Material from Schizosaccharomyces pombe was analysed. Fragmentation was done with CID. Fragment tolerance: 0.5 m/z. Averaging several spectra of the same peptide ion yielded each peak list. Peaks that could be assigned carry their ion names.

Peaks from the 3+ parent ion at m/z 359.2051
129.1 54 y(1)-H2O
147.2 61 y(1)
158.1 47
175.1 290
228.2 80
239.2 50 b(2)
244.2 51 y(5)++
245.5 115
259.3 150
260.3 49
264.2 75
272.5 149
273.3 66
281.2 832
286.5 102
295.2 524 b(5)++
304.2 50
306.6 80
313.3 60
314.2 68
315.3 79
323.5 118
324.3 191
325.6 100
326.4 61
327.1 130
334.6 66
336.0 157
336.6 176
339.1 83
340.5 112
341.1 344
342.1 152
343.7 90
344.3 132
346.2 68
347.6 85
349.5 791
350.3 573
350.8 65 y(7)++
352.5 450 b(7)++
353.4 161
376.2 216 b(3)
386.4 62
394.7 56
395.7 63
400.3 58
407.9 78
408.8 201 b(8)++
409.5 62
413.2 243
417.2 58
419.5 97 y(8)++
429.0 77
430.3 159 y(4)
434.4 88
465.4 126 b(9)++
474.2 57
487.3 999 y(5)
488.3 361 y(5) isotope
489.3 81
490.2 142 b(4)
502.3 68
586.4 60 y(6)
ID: THHNVGGLLK
Reliability: firm
Competing matches: none
Calculated monoisotopic mass: 1074.5934 Da
Intensity explained: 34%
Cleavages seen: 8 of 9
Protein match: GMP synthase [glutamine-hydrolyzing] (gua2, Q9P772)
Position in protein: 370-379
Residues the ladder does not order: T1-H2